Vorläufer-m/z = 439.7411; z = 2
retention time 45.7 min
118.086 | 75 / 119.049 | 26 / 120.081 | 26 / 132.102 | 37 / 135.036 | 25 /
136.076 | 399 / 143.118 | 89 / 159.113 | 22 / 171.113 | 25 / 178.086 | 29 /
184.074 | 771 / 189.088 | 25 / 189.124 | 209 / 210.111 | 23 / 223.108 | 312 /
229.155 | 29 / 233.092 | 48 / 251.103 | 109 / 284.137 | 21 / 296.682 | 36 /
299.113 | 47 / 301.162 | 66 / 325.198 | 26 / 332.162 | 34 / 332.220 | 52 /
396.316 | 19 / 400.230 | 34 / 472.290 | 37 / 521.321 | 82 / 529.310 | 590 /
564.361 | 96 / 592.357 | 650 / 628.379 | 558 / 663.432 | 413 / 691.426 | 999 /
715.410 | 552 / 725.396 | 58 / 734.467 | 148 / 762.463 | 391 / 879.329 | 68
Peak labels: y1 +L = 132.10; y2 +P = 229.16; y4 +SR = 472.29; y5 +G = 529.31; y6 +V = 628.38; y7 +S = 715.41; b2 +YS = 251.10; b2-H2O = 233.09; b3-H2O = 332.16; a2 = 223.11; GSR internal = 301.16; VGSR internal = 400.23; Imm-Y = 136.08
Leading candidate: YSVGSRPL (0.99)
Theoretical neutral mass: 877.4658 Da; Error: +2.1 ppm; From protein: 6-phosphofructo-2-kinase/fructose-2,6-bisphosphatase 2 (PFKFB2, O60825)

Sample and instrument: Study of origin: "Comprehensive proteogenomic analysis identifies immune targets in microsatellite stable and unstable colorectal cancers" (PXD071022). The origin of the sample is Homo sapiens. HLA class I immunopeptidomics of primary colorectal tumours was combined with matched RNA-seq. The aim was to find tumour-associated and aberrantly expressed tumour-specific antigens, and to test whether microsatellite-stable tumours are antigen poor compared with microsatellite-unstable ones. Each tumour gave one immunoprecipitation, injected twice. Sample details: material: primary tumor tissue (large intestine); clinical group: colorectal adenocarcinoma; extract: HLA class I peptides (W6/32 immunoprecipitation). Protease: none. The experiment used Orbitrap Ascend as its mass spectrometer.